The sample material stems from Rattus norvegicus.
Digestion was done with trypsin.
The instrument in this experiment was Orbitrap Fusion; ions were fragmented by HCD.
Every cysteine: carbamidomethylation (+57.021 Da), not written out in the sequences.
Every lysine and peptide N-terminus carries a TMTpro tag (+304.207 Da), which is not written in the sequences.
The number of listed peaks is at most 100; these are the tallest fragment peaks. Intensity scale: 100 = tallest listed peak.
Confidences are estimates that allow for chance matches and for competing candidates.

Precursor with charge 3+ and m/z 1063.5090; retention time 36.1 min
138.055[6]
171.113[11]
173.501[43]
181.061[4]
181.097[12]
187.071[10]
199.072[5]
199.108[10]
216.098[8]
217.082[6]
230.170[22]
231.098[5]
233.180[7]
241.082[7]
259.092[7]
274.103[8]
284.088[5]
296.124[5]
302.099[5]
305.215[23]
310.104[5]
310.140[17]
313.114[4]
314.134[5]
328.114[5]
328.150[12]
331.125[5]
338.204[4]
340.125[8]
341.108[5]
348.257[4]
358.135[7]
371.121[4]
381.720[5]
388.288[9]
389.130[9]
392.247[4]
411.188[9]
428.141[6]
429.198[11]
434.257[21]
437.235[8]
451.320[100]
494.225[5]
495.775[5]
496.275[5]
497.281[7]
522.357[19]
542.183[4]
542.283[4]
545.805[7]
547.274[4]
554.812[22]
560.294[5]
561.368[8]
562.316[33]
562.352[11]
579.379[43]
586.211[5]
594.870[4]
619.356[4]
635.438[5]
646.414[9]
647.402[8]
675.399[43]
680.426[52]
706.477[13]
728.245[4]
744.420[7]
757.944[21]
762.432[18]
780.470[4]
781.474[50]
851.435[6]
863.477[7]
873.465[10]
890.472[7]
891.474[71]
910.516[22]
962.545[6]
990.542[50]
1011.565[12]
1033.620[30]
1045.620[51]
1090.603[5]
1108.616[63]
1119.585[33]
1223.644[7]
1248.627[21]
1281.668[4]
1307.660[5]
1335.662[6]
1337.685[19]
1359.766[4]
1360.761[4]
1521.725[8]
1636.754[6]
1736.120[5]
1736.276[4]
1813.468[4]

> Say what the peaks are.
y1 451.320
y2 579.379
y3 680.426
y4 781.474
y5 910.516
y6 1011.565
y7 1108.616
y7^2 554.812
y8 1223.644
y10 1337.685
b1 434.257
b2 562.316
b3 675.399
b4 762.432
b5 891.474
b6 990.542
b7 1119.585
b8 1248.627
b9 1335.662
b11 1521.725
b12 1636.754
y2-18 561.368
y2-17 562.352
y6-18^2 497.281
y7-18 1090.603
y7-18^2 545.805
b4-18 744.420
b5-18 873.465
a3 647.402
a5 863.477
a6 962.545
a9 1307.660
int(PT-28) 171.113
int(PT-18) 181.097
int(GE) 187.071
int(SE-18) 199.072
int(PT) 199.108
int(SQ) 216.098
int(SE) 217.082
int(TE) 231.098
int(EE-18) 241.082
int(EE) 259.092
int(ESG) 274.103
int(GED-18) 284.088
int(DPT-18) 296.124
int(GED) 302.099
int(PTE-18) 310.140
int(DSQ-18) 313.114
int(DPT) 314.134
int(PTE) 328.150
int(DSQ) 331.125
int(QGGD) 358.135
int(SGED) 389.130
int(PTET) 429.198
cleaved tag 305.215

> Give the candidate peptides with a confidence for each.
EQLSEVEESGEDSQGGDPTETTQK 99%

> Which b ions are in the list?
b1, b2, b3, b4, b5, b6, b7, b8, b9, b11 and b12.

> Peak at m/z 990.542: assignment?
m/z: 990.542 | Ion: b6 | Description: the first 6 residues (EQLSEV), charge 1+

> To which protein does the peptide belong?
Ubiquitin carboxyl-terminal hydrolase 4 (Usp4, B2GUZ1), residues 671 to 694 (other genes whose proteins hold it: 1).

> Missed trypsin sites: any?
It has none.